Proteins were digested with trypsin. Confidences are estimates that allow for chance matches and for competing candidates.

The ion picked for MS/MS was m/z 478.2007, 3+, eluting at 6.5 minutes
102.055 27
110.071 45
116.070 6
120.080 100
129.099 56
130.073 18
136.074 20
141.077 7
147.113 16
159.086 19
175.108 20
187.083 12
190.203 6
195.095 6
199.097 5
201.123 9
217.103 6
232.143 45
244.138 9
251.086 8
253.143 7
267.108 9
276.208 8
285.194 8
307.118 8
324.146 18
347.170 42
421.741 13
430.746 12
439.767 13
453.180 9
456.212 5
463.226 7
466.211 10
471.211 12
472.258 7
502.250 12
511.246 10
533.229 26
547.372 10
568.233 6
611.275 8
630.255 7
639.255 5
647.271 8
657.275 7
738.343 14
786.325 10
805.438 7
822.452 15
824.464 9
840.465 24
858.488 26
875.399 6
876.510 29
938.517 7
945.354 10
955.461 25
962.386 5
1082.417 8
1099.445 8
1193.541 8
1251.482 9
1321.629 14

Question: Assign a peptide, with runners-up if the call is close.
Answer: FWHEGENGEDGR
Match confidence: confident

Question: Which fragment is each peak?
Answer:
y2 232.14
y3 347.17
y5 533.23
y6 647.27
y6++ 324.15
y9 962.39
y10 1099.45
b3 471.21
b5 657.28
b6 786.33
y6-NH3 630.26
y9-NH3 945.35
y10-NH3 1082.42
imm(E) 102.06
imm(H) 110.07
imm(F) 120.08